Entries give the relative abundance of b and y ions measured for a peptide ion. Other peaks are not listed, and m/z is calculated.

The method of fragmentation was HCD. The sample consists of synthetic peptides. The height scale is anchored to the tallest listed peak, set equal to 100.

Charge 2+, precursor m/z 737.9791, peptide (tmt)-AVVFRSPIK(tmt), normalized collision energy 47
301.207 100 b1
376.276 59 y1
400.276 61 b2
401.760 2 b5++
489.360 3 y2
499.344 39 b3
586.413 15 y3
646.413 10 b4
673.445 5 y4
802.514 4 b5
889.546 1 b6
1075.682 1 y7
1174.751 1 y8

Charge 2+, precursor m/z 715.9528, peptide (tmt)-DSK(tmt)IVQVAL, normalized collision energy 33
132.102 1 y1
203.139 3 y2
302.207 1 y3
345.197 8 b1
430.266 2 y4
432.229 1 b2
451.789 12 b4++
501.323 28 b5++
565.353 100 b6++
614.887 86 b7++
650.405 66 b8++
789.487 1 b3
902.571 2 b4
1001.640 3 b5
1086.708 2 y8
1129.698 2 b6

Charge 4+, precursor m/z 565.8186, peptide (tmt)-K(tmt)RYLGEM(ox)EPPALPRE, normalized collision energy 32
148.060 2 y1
304.162 1 y2
341.698 26 y6++
372.268 1 b2++
390.224 54 y7++
401.214 20 y3
402.585 18 b6+++
451.597 31 b7+++
494.611 73 b8+++
510.342 2 b4++
514.298 14 y4
526.962 38 b9+++
538.853 1 b5++
582.992 2 b11+++
585.336 28 y5
603.374 27 b6++
676.892 14 b7++
682.388 100 y6
741.413 55 b8++
779.441 39 y7
789.939 2 b9++
873.984 2 b11++
908.484 1 y8

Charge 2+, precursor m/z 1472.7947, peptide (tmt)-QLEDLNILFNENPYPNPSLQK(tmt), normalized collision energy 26
358.229 6 b1
376.276 33 y1
471.313 8 b2
504.334 22 y2
600.355 13 b3
617.418 8 y3
715.382 41 b4
801.503 59 y5
828.466 21 b5
915.546 6 y6
942.509 22 b6
1012.599 100 y7
1055.593 46 b7
1168.677 34 b8
1175.662 4 y8
1272.715 55 y9
1315.746 25 b9
1386.758 23 y10
1429.789 12 b10
1515.800 5 y11
1558.831 14 b11
1629.843 8 y12
1672.874 18 b12
1776.912 7 y13
1889.996 5 y14
1932.990 11 b14

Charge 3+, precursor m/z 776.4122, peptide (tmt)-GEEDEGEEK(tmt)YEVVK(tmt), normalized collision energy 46
287.192 26 b1
376.276 72 y1
416.234 41 b2
475.344 38 y2
545.277 29 b3
574.413 22 y3
612.392 3 y6++
660.304 100 b4
676.913 1 y7++
703.455 13 y4
731.359 11 b9++
769.945 1 y9++
789.346 29 b5
812.891 6 b10++
846.368 21 b6
866.518 12 y5
877.412 9 b11++
975.410 34 b7
1104.453 23 b8

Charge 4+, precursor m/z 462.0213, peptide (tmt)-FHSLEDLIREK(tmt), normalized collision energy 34
257.652 63 b2++
301.168 51 b3++
331.213 4 y3++
357.710 5 b4++
376.276 7 y1
377.239 32 b1
387.755 7 y4++
422.232 7 b5++
444.297 53 y5++
447.589 1 b9+++
479.745 17 b6++
490.282 3 y10+++
490.603 7 b10+++
501.811 45 y6++
505.318 8 y2
514.298 27 b2
536.287 2 b7++
566.332 100 y7++
601.330 10 b3
622.874 40 y8++
666.390 35 y9++

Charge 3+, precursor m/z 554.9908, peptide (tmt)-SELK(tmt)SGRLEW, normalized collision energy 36
205.097 46 y1
317.202 15 b1
446.245 62 b2
458.797 100 b4++
502.313 46 b5++
530.824 38 b6++
552.822 15 y7++
559.329 23 b3
608.874 8 b7++
609.364 69 y8++
673.885 38 y9++
729.938 8 b9++
747.378 38 y6

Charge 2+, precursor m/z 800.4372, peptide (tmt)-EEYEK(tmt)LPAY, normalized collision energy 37
182.081 3 y1
253.118 5 y2
350.171 17 y3
359.213 45 b1
463.255 3 y4
488.255 65 b2
569.313 100 b5++
625.855 48 b6++
651.319 39 b3
674.382 7 b7++
709.900 13 b8++
780.361 91 b4
820.513 9 y5
949.556 4 y6
1112.619 4 y7
1137.619 11 b5
1241.661 3 y8
1250.703 2 b6

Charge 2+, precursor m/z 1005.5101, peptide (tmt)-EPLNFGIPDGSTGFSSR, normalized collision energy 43
175.119 31 y1
262.151 8 y2
349.183 5 y3
359.213 100 b1
456.266 25 b2
496.251 5 y4
553.273 9 y5
569.350 13 b3
654.321 4 y6
683.393 25 b4
741.353 4 y7
798.374 79 y8
830.461 9 b5
887.482 23 b6
913.401 3 y9
1000.567 6 b7
1010.454 19 y10
1123.538 2 y11
1180.559 5 y12
1327.628 3 y13
1651.807 4 y16

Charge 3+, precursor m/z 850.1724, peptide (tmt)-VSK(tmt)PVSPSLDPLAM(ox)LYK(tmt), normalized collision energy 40
329.239 18 b1
376.276 46 y1
387.268 21 b3++
416.271 9 b2
435.794 4 b4++
485.328 24 b5++
528.845 38 b6++
539.339 53 y2
540.820 3 y7++
577.371 2 b7++
620.887 29 b8++
652.423 31 y3
677.429 8 b9++
734.942 100 b10++
773.529 27 b3
783.469 12 b11++
799.459 6 y4
840.011 10 b12++
870.496 5 y5
875.529 6 b13++
969.650 12 b5
983.580 2 y6
1056.682 14 b6
1080.632 6 y7
1195.659 1 y8
1240.767 5 b8
1353.851 3 b9
1468.878 15 b10